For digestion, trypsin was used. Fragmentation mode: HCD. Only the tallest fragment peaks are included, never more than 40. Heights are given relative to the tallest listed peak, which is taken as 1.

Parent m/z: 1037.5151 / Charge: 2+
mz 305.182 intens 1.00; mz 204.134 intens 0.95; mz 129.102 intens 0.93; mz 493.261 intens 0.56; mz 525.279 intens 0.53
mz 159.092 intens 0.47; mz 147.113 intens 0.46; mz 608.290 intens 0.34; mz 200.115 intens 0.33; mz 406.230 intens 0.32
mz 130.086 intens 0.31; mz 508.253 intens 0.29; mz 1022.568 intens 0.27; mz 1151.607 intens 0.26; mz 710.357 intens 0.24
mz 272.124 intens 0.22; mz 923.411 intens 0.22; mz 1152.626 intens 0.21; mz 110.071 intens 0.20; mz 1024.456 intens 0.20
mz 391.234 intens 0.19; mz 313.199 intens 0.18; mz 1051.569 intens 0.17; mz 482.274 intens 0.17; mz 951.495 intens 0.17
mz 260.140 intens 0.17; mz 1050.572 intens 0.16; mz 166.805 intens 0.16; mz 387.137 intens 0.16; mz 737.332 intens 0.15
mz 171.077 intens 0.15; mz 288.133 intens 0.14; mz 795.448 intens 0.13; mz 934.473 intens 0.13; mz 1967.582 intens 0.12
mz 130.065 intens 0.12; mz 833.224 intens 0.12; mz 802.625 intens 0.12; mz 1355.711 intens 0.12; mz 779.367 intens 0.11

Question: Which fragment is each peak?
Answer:
147.11,y1
204.13,y2
305.18,y3
406.23,y4
493.26,y5
608.29,y6
737.33,y7
923.41,y8
1024.46,y9
200.12,b1
313.20,b2
525.28,b4
710.36,b6
951.50,b8
1050.57,b9
129.10,y1-H2O
130.09,y1-NH3
508.25,b4-NH3
934.47,b8-NH3
260.14,internal TW-CO
288.13,internal TW
159.09,immonium W
1051.57,b9 isotope

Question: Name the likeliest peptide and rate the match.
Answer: [Carbamyl]-RLPDGQLQVTWEDSTTGK (firm)

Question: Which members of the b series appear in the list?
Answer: b1, b2, b4, b6, b8 and b9.